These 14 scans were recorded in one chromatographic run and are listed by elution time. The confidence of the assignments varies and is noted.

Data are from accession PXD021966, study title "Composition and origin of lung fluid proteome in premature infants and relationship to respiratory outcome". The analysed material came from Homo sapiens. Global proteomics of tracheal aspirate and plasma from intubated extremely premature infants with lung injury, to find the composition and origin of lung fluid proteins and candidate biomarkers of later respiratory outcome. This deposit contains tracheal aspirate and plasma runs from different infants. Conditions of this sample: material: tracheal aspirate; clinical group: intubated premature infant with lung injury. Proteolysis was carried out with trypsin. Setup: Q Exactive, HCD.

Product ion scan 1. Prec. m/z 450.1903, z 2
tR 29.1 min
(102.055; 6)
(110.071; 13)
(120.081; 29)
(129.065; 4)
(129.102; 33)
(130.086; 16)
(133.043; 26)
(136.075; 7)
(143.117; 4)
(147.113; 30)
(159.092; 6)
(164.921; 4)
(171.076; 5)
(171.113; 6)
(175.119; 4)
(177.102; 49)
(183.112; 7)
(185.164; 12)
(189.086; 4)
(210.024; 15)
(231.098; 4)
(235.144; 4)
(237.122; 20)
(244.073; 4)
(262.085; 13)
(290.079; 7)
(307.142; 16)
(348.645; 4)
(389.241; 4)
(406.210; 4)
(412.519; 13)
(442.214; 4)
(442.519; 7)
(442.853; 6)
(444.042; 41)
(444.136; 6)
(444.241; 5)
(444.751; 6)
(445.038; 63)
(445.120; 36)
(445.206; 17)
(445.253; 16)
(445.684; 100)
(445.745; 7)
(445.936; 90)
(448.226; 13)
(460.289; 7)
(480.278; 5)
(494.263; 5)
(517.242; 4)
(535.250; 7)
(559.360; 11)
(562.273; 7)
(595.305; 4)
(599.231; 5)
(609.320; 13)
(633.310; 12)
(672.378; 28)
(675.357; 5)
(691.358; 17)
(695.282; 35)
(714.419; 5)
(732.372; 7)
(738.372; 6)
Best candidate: GFC(cam)EVC(cam)K, 0.90
Elemental formula: C37H58N10O12S2; Share of listed intensity explained: 26%; Bonds covered: 5 of 6; Protein match: Prosaposin (PSAP, P07602); Protein positions: 407-413; Taxon: Homo sapiens; Precursor neutral mass: 898.366 Da
Explained peaks: 102.055 -> imm(E) | 120.081 -> imm(F) | 129.102 -> y1-H2O | 130.086 -> y1-NH3 | 133.043 -> imm(C(cam)) | 147.113 -> y1 | 177.102 -> a2 | 307.142 -> y2 | 406.210 -> y3 | 517.242 -> y4-H2O | 535.250 -> y4 | 695.282 -> y5

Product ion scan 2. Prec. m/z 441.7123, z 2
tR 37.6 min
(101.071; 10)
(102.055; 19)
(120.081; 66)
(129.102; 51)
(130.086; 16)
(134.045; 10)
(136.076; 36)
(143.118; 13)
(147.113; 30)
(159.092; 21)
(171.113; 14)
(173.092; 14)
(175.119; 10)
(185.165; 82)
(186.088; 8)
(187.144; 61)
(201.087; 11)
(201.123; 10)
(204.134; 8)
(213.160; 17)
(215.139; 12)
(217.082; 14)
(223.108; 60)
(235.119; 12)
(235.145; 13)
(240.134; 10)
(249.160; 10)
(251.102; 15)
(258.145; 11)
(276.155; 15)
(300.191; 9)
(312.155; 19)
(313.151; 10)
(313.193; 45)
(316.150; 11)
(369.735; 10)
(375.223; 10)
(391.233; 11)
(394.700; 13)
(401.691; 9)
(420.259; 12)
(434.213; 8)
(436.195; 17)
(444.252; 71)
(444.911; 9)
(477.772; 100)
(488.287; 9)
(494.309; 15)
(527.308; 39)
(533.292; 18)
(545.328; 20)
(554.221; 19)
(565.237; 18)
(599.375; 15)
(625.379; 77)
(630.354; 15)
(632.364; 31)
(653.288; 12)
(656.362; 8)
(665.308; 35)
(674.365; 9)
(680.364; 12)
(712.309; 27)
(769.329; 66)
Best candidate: IGFETC(cam)R, 0.85; or other, 0.15
Elemental formula: C37H59N11O12S; Share of listed intensity explained: 17%; Bonds covered: 5 of 6; Protein match: CD44 antigen (CD44, P16070); Protein positions: 72-78; Taxon: Homo sapiens; Precursor neutral mass: 881.410 Da
Explained peaks: 102.055 -> imm(E) | 120.081 -> imm(F) | 143.118 -> a2 | 171.113 -> b2 | 175.119 -> y1 | 436.195 -> y3 | 565.237 -> y4 | 712.309 -> y5 | 769.329 -> y6

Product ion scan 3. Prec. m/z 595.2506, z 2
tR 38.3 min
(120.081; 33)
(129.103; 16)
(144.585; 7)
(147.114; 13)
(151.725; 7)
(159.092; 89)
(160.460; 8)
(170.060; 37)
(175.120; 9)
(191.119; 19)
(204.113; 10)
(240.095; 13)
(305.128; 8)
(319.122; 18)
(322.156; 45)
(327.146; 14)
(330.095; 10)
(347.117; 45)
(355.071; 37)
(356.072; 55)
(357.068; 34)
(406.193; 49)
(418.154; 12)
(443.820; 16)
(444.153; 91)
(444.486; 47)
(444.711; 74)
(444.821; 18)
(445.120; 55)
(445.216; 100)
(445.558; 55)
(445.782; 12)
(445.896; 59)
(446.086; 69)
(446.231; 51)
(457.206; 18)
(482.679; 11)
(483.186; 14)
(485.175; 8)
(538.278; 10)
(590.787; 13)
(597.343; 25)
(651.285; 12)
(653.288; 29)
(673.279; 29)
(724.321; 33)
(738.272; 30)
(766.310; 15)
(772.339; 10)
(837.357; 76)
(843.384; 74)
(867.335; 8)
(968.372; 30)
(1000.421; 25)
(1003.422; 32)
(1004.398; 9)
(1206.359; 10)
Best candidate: WC(cam)AVSEHEAT, 0.99
Elemental formula: C50H72N14O18S; Share of listed intensity explained: 18%; Bonds covered: 5 of 9; Protein match: Serotransferrin (TF, P02787); Protein positions: 27-36; Taxon: Homo sapiens; Precursor neutral mass: 1188.487 Da
Explained peaks: 159.092 -> imm(W) | 319.122 -> a2 | 347.117 -> b2 | 418.154 -> b3 | 457.206 -> y4 | 673.279 -> y6 | 843.384 -> y8 | 1003.422 -> y9

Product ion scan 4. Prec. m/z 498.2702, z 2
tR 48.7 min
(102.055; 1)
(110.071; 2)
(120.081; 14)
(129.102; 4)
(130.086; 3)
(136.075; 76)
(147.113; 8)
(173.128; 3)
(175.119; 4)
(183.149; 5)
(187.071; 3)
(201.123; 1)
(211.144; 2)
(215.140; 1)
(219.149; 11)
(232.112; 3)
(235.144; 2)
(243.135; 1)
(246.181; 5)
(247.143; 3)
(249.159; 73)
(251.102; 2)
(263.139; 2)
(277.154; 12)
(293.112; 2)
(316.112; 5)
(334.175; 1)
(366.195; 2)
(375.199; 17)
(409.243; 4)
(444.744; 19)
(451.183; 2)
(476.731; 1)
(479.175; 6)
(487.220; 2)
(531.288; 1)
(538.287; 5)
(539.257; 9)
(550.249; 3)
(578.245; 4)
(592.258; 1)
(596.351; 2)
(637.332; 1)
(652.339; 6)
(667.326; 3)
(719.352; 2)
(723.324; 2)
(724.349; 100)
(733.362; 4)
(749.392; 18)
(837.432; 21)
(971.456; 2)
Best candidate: FVPLSNYR, 0.60; or other, 0.40
Precursor neutral mass: 994.526 Da
Explained peaks: 120.081 -> imm(F) | 136.075 -> imm(Y) | 175.119 -> y1 | 219.149 -> a2 | 247.143 -> b2 | 366.195 -> y6-H2O²⁺ | 375.199 -> y6²⁺ | 539.257 -> y4 | 652.339 -> y5 | 749.392 -> y6

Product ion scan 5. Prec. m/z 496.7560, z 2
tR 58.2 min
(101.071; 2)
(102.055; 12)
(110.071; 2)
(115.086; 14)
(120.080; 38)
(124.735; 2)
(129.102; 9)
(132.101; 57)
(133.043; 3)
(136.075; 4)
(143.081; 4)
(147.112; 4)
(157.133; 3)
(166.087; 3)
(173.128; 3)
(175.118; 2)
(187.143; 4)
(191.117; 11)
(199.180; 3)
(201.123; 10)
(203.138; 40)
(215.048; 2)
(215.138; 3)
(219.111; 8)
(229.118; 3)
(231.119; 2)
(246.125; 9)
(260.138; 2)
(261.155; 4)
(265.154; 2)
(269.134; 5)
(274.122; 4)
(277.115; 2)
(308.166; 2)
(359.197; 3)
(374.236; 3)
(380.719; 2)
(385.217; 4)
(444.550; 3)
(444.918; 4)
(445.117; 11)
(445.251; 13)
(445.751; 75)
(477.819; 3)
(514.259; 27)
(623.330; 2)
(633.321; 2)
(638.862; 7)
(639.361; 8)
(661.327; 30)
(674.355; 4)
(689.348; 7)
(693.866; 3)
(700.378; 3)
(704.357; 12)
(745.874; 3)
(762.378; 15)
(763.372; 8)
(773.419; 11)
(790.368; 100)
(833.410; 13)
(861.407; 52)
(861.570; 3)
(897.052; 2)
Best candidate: RIDEFEAL, 0.95
Elemental formula: C44H69N11O15; Share of listed intensity explained: 57%; Bonds covered: 5 of 7; Protein match: Ezrin (EZR, P15311); Protein positions: 579-586; Taxon: Homo sapiens; Precursor neutral mass: 991.497 Da
Explained peaks: 102.055 -> imm(E) | 120.080 -> imm(F) | 132.101 -> y1 | 201.123 -> internal-ID-CO | 203.138 -> y2 | 229.118 -> internal-ID | 277.115 -> internal-EF | 385.217 -> b3 | 514.259 -> b4 | 661.327 -> b5 | 762.378 -> a6 | 790.368 -> b6 | 833.410 -> a7 | 861.407 -> b7

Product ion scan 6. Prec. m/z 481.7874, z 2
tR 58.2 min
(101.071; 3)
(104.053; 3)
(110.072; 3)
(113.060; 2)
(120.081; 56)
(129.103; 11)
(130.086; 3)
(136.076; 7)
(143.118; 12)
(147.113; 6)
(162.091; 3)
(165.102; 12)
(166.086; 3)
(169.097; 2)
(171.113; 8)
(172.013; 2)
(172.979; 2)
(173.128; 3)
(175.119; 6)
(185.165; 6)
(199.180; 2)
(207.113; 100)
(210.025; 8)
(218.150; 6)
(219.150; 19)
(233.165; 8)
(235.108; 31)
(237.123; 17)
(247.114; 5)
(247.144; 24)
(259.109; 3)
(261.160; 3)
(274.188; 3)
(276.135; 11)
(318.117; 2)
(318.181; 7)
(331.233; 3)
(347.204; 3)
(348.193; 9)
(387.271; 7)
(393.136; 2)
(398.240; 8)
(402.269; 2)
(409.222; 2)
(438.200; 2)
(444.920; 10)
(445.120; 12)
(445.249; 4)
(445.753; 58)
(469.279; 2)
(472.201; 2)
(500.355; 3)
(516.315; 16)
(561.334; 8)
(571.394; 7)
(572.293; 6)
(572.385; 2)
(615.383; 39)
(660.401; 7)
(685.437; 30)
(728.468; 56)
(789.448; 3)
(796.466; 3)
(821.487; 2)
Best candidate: SFLVNALAK, 0.99
Elemental formula: C45H75N11O12; Share of listed intensity explained: 50%; Bonds covered: 7 of 8; Protein match: BPI fold-containing family B member 1 (BPIFB1, Q8TDL5); Protein positions: 174-182; Taxon: Homo sapiens; Precursor neutral mass: 961.560 Da
Explained peaks: 120.081 -> imm(F) | 129.103 -> y1-H2O | 130.086 -> y1-NH3 | 147.113 -> y1 | 207.113 -> a2 | 218.150 -> y2 | 233.165 -> internal-FL-CO | 235.108 -> b2 | 261.160 -> internal-FL | 331.233 -> y3 | 348.193 -> b3 | 398.240 -> internal-LVNA | 402.269 -> y4 | 516.315 -> y5 | 615.383 -> y6 | 728.468 -> y7

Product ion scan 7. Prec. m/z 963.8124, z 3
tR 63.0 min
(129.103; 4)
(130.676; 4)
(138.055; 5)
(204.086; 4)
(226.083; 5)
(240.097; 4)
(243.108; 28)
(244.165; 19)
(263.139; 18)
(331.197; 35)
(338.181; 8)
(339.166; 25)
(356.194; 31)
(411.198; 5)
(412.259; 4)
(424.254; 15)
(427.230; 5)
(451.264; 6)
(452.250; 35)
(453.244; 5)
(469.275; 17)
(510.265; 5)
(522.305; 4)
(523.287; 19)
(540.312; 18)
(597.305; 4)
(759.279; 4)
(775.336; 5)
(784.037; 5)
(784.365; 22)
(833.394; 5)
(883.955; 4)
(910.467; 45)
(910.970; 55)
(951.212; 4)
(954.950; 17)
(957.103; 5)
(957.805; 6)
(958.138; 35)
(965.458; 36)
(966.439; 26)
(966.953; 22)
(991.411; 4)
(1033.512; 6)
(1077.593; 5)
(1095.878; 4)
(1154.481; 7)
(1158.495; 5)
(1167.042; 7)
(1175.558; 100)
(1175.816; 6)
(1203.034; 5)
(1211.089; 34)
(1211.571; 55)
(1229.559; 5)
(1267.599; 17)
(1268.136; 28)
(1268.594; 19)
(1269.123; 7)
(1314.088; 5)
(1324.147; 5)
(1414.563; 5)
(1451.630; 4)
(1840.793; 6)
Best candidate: QNLLAPQN(deam)AVSSEETNDFKQETLPSK, 0.70; or QNLLAPQ(deam)NAVSSEETNDFKQETLPSK, 0.10; or QNLLAPQNAVSSEETN(deam)DFKQETLPSK, 0.05
The fragments leave the site open.
Protein match: Osteopontin (SPP1, P10451); Protein positions: 52-77; Taxon: Homo sapiens; Precursor neutral mass: 2888.415 Da
Explained peaks for the leading candidate: 129.103 -> y1-H2O | 226.083 -> b2-NH3 | 243.108 -> b2 | 331.197 -> y3 | 338.181 -> b3-H2O | 339.166 -> b3-NH3 | 356.194 -> b3 | 451.264 -> b4-H2O | 452.250 -> b4-NH3 | 469.275 -> b4 | 522.305 -> b5-H2O | 523.287 -> b5-NH3 | 540.312 -> b5 | 833.394 -> y14²⁺ | 957.805 -> precursor-H2O³⁺ | 958.138 -> precursor-NH3³⁺ | 1033.512 -> b10-NH3 | 1077.593 -> y9 | 1167.042 -> y21-NH3²⁺ | 1175.558 -> y21²⁺ | 1211.089 -> y22²⁺ | 1267.599 -> y23²⁺ | 1324.147 -> y24²⁺

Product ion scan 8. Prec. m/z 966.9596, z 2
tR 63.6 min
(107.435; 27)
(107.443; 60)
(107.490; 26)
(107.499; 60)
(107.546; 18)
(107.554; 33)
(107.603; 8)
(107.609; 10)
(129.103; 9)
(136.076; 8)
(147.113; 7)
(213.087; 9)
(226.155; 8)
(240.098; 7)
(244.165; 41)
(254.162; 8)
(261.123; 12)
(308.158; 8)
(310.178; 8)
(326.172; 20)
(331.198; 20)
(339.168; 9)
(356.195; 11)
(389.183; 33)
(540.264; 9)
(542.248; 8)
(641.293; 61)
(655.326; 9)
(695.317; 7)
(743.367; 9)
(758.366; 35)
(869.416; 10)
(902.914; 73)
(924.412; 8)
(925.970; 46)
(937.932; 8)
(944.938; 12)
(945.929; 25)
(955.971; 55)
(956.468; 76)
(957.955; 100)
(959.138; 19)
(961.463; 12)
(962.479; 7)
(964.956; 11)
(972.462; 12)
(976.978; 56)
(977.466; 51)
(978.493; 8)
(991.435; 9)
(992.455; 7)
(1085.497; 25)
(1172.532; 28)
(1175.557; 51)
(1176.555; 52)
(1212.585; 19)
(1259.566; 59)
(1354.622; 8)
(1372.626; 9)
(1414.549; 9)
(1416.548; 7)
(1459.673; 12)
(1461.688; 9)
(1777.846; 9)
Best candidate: ETIESLSSSEESITEYK isolated at M+1, 0.99
Elemental formula: C81H130N18O36; Share of listed intensity explained: 23%; Bonds covered: 9 of 16; Protein match: Beta-casein (CSN2, P05814); Protein positions: 17-33; Taxon: Homo sapiens; Precursor neutral mass: 1931.905 Da (M+1 peak)
Explained peaks: 129.103 -> y1-H2O | 136.076 -> imm(Y) | 147.113 -> y1 | 213.087 -> b2-H2O | 310.178 -> y2 | 326.172 -> b3-H2O | 540.264 -> y4 | 542.248 -> b5-H2O | 655.326 -> b6-H2O | 869.416 -> y7 | 957.955 -> precursor-NH3²⁺ | 1085.497 -> y9 | 1172.532 -> y10 | 1259.566 -> y11 | 1354.622 -> y12-H2O | 1372.626 -> y12 | 1459.673 -> y13

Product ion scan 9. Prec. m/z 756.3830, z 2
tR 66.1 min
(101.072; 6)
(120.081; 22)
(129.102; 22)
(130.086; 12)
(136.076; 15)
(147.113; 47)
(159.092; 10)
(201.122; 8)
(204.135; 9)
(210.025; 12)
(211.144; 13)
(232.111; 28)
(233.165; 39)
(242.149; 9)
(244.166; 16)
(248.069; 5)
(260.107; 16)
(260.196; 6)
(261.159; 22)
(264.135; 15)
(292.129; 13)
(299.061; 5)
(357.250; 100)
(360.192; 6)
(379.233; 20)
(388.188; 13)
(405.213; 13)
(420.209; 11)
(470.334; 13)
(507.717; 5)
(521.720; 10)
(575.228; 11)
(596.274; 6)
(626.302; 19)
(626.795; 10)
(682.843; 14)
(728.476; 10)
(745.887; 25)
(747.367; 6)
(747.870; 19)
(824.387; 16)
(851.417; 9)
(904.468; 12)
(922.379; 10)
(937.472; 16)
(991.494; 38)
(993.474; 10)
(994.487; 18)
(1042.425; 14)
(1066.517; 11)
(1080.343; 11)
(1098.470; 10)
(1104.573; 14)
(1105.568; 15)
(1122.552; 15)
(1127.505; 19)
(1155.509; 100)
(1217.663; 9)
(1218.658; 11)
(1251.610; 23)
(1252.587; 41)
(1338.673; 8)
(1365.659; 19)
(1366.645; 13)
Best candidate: FLEQEC(cam)NVLPLK and a sodium ion in place of a proton (+21.982 Da), position not fixed by the fragments, 0.90
Protein match: Pulmonary surfactant-associated protein B (SFTPB, P07988); Protein positions: 95-106; Taxon: Homo sapiens; Precursor neutral mass: 1510.751 Da
Explained peaks: 101.072 -> imm(Q) | 120.081 -> imm(F) | 129.102 -> y1-H2O | 130.086 -> y1-NH3 | 147.113 -> y1 | 211.144 -> internal-LP | 233.165 -> a2 | 260.196 -> y2 | 261.159 -> b2 | 357.250 -> y3 | 470.334 -> y4 | 626.302 -> y10²⁺ | 682.843 -> y11²⁺ | 747.367 -> precursor-H2O²⁺ | 747.870 -> precursor-NH3²⁺ | 994.487 -> y8 | 1042.425 -> b8 | 1122.552 -> y9 | 1155.509 -> b9 | 1251.610 -> y10 | 1365.659 -> b11

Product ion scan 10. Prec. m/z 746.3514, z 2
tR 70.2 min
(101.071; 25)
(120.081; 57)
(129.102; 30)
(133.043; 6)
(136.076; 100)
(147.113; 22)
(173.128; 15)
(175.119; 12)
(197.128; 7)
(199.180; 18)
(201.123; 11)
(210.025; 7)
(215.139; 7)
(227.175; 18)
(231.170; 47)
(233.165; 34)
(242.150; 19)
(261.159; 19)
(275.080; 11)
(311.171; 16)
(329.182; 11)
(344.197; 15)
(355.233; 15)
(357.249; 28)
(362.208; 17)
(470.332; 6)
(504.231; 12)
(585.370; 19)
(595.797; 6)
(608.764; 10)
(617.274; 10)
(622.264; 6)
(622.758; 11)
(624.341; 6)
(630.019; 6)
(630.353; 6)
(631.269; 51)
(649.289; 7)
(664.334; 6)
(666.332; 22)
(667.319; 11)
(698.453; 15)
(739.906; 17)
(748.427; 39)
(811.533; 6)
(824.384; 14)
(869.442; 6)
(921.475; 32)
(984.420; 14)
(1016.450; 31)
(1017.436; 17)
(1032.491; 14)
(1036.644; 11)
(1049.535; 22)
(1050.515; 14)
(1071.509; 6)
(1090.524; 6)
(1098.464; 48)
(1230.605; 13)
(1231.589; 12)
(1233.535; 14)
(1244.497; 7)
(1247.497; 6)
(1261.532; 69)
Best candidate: KFDFQGTC(cam)NYVL, 0.80; or other, 0.20
Precursor neutral mass: 1490.688 Da
Explained peaks: 101.071 -> imm(Q) | 120.081 -> imm(F) | 133.043 -> imm(C(cam)) | 136.076 -> imm(Y) | 231.170 -> y2 | 622.264 -> b10-H2O²⁺ | 622.758 -> b10-NH3²⁺ | 631.269 -> b10²⁺ | 649.289 -> b5-NH3 | 666.332 -> b5 | 824.384 -> b7 | 984.420 -> b8 | 1098.464 -> b9 | 1233.535 -> a10 | 1244.497 -> b10-NH3 | 1261.532 -> b10

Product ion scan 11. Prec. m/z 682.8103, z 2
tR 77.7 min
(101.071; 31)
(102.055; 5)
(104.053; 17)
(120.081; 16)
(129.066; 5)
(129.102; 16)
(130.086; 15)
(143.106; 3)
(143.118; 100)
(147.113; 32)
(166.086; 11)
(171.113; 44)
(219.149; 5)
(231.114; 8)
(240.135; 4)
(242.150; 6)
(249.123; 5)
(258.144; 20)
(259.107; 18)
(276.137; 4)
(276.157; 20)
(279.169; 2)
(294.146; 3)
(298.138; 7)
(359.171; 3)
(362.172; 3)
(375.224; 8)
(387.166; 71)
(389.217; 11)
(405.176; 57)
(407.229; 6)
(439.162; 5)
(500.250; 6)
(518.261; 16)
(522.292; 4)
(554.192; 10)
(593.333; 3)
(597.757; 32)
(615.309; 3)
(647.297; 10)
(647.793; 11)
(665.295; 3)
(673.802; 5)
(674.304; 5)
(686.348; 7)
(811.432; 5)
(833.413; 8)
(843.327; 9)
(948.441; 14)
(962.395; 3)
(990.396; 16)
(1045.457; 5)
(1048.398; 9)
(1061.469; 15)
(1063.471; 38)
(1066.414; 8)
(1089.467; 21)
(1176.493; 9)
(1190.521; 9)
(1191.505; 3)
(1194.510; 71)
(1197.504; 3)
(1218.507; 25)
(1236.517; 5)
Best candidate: AVMDDFAAFVEK, carrying a sodium ion in place of a proton (+21.982 Da) at an undetermined site, 0.90
Protein match: Albumin (ALB, P02768); Protein positions: 570-581; Taxon: Homo sapiens; Precursor neutral mass: 1363.606 Da
Explained peaks: 102.055 -> imm(E) | 104.053 -> imm(M) | 120.081 -> imm(F) | 129.102 -> y1-H2O | 130.086 -> y1-NH3 | 143.118 -> a2 | 147.113 -> y1 | 171.113 -> b2 | 231.114 -> internal-VM | 258.144 -> y2-H2O | 276.157 -> y2 | 375.224 -> y3 | 389.217 -> internal-AAFV | 405.176 -> internal-DFAA | 439.162 -> b4 | 522.292 -> y4 | 554.192 -> b5 | 593.333 -> y5 | 597.757 -> y10²⁺ | 647.297 -> y11²⁺ | 647.793 -> y11²⁺ M+1 | 673.802 -> precursor-H2O²⁺ | 674.304 -> precursor-NH3²⁺ | 811.432 -> y7 | 843.327 -> b8 | 990.396 -> b9 | 1045.457 -> y9-H2O | 1061.469 -> a10 | 1063.471 -> y9 | 1089.467 -> b10 | 1176.493 -> y10-H2O | 1190.521 -> a11 | 1194.510 -> y10 | 1218.507 -> b11

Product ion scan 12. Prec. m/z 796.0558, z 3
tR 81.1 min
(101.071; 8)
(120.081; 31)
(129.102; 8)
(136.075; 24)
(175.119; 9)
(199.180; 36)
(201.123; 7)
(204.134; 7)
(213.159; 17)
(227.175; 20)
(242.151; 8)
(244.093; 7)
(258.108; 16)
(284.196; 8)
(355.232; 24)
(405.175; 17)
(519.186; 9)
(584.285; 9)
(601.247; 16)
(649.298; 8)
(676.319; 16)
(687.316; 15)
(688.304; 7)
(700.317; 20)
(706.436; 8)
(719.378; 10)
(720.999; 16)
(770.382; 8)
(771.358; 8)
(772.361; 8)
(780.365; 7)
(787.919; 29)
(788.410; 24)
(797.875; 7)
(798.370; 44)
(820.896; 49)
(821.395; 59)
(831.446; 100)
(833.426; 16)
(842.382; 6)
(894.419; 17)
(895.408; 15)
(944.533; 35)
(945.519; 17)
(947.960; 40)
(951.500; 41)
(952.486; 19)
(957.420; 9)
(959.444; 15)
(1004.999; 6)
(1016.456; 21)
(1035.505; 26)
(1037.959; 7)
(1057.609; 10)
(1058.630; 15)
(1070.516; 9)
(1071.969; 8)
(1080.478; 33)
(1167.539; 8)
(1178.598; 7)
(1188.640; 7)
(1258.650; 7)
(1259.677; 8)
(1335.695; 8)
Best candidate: unassigned
Precursor neutral mass: 2385.146 Da

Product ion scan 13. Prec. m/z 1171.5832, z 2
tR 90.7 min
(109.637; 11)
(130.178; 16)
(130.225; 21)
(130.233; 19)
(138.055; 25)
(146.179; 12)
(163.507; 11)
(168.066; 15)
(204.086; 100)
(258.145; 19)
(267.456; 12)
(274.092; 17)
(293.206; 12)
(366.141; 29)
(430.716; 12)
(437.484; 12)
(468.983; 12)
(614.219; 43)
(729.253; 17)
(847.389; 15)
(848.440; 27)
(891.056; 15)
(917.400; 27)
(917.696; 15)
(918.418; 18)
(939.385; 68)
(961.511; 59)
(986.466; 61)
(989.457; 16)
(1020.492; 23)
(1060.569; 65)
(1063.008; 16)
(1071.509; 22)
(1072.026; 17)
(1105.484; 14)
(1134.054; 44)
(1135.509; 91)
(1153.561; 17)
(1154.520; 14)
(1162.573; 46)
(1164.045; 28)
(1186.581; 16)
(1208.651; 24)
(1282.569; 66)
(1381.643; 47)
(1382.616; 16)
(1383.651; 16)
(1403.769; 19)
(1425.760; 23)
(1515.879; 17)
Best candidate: SLGLPENHIVFPVPIDQC(cam)IDG and a sodium ion in place of a proton (+21.982 Da), position not fixed by the fragments, 0.90
Protein match: Neutrophil gelatinase-associated lipocalin (LCN2, P80188); Protein positions: 178-198; Taxon: Homo sapiens; Precursor neutral mass: 2341.152 Da
Explained peaks: 258.145 -> b3 | 614.219 -> y5 | 729.253 -> y6 | 848.440 -> b8 | 939.385 -> y8 | 961.511 -> b9 | 986.466 -> y17²⁺ | 1060.569 -> b10 | 1063.008 -> y19-NH3²⁺ | 1071.509 -> y19²⁺ | 1134.054 -> b20²⁺ | 1135.509 -> y10 | 1162.573 -> precursor-H2O²⁺ | 1282.569 -> y11 | 1381.643 -> y12 | 1403.769 -> b13

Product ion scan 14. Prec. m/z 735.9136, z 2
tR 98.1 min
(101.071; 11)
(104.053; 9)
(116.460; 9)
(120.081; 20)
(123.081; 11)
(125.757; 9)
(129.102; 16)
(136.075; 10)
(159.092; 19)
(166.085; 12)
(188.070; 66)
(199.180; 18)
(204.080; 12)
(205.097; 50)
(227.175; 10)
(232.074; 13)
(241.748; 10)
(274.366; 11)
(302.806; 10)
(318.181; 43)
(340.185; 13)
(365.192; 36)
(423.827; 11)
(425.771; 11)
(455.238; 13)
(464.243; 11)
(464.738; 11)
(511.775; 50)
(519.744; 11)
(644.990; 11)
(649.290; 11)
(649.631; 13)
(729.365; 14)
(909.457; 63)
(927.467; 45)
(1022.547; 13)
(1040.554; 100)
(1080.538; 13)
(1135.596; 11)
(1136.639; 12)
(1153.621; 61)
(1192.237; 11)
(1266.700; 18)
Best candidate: HPFLYAPTILLW, 0.75; or other, 0.25
Precursor neutral mass: 1469.813 Da
Explained peaks: 120.081 -> imm(F) | 136.075 -> imm(Y) | 159.092 -> imm(W) | 199.180 -> internal-IL-CO | 205.097 -> y1 | 227.175 -> internal-IL | 318.181 -> y2 | 365.192 -> b6²⁺ | 455.238 -> b8-H2O²⁺ | 464.243 -> b8²⁺ | 511.775 -> b9-H2O²⁺ | 729.365 -> b6 | 909.457 -> b8-H2O | 927.467 -> b8 | 1022.547 -> b9-H2O | 1040.554 -> b9 | 1153.621 -> b10 | 1266.700 -> b11